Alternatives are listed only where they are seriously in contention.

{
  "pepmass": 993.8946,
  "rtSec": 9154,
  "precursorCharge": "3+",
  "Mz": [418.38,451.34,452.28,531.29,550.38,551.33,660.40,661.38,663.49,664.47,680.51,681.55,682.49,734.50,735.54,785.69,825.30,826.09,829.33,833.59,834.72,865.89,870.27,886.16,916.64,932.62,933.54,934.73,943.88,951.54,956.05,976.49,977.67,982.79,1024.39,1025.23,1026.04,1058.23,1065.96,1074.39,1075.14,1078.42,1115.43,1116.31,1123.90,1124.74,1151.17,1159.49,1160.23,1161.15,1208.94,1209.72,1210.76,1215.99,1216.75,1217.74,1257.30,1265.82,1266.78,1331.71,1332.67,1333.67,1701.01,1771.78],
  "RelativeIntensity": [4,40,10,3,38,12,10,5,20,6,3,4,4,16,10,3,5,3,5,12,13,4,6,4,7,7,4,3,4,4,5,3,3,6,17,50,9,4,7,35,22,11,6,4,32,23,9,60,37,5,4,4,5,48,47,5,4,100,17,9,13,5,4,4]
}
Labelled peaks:
418.38	b1
451.34	y1
452.28	y1 isotope
531.29	b2
550.38	y2
551.33	y2 isotope
660.40	b3
661.38	b3 isotope
663.49	y3
664.47	y3 isotope
734.50	y4
735.54	y4 isotope
825.30	y13^2+
833.59	y5
886.16	b14^2+
932.62	y6
933.54	y6 isotope
1024.39	b16^2+
1074.39	b17^2+
1123.90	b18^2+
1159.49	b19^2+
1209.72	y8
1215.99	b20^2+
1331.71	b9
Likeliest peptide: [TMTpro]-LLEPIC[Carbamidomethyl]DADPSALANYVVALVK[TMTpro]
Confidence: 99%
Molecular formula: C123[13C]14H225N27[15N]4O39S; Calculated mass: 2978.6648 Da; Precursor error: -0.9 ppm; Explained intensity: 46%; Taxon: Homo sapiens; Neutral mass: 2978.662 Da

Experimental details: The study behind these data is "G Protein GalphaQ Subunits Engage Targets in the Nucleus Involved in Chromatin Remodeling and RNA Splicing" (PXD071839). Source species: Homo sapiens. Experimental condition: strain: HEK293A; material: cells; extract: streptavidin pulldown of biotinylated proteins; multiplexed conditions: Galphaq(Q209L)-TurboID, Galphaq(wild type)-TurboID, TurboID-CaaX control. Cleaved with trypsin. Note that the data were acquired on Orbitrap Fusion with CID fragmentation. The fragment scans are low resolution (about ±0.5 m/z).